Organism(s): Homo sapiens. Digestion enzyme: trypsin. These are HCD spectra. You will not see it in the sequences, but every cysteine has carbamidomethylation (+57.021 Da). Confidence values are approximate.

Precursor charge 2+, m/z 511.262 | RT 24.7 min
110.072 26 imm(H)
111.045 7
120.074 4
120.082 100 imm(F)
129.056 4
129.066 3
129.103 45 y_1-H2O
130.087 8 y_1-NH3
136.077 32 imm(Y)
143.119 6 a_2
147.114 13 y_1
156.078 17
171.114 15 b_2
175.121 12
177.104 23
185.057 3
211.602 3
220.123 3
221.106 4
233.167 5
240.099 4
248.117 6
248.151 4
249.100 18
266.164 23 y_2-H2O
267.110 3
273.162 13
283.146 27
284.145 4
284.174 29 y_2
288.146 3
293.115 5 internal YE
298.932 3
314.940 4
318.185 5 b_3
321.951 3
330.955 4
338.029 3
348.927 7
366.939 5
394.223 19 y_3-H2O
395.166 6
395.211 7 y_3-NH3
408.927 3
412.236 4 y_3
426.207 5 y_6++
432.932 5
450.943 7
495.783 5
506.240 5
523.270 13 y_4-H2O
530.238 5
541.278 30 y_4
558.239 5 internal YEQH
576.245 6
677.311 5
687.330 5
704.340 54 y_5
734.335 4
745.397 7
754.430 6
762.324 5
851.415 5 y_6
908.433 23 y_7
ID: LGFYEQHK
How sure: 0.99
Modified residues: none; Organism: Homo sapiens; Observed mass: 1020.509 Da; Residues whose order the peaks leave open: none